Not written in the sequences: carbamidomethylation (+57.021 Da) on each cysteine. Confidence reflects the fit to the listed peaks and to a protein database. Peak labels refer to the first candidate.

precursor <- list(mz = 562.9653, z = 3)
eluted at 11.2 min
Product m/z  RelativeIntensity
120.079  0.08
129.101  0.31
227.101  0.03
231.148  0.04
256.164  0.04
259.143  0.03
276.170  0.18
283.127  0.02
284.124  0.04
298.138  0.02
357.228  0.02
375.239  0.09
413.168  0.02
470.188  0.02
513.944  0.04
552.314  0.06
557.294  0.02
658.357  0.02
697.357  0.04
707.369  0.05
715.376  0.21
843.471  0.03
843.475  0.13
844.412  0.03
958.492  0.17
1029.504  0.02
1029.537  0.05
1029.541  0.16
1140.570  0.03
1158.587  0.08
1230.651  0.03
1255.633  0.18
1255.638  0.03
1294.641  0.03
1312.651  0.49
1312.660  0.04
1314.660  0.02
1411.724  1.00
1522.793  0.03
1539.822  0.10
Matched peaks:
283.127: y2
552.314: y4
715.376: y5
843.471: y6
958.492: y7
1029.537: y8
1158.587: y9
1255.633: y10
1312.651: y11
1411.724: y12
1539.822: y13
513.944: y13³⁺
276.170: b2
375.239: b3
658.357: b6
844.412: b8
1140.570: y9-H2O
1294.641: y11-H2O
1522.793: y13-NH3
259.143: b2-NH3
357.228: b3-H2O
557.294: precursor-NH3³⁺
227.101: int. PE
284.124: int. GPE
298.138: int. PEA
413.168: int. PEAD
120.079: immonium F
Sequence: FKVGPEADKYRLTY - 99%
PTMs: none
Formula: C79H119N19O22
Precursor mass error: -2.2 ppm
Bonds covered: 11 of 13
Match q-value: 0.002
From protein: Fibrinogen gamma chain (FGG, P02679)
Taxon: Homo sapiens
Measured neutral mass: 1685.874 Da

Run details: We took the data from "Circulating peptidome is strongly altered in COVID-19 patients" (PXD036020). Sampled organism(s): Homo sapiens. Conditions of this sample: material: citrate plasma; extract: peptides (anion exchange enrichment, C18 SPE); clinical group: SARS-CoV-2 negative control. Protease digestion: not performed. Data were collected on Q Exactive Plus.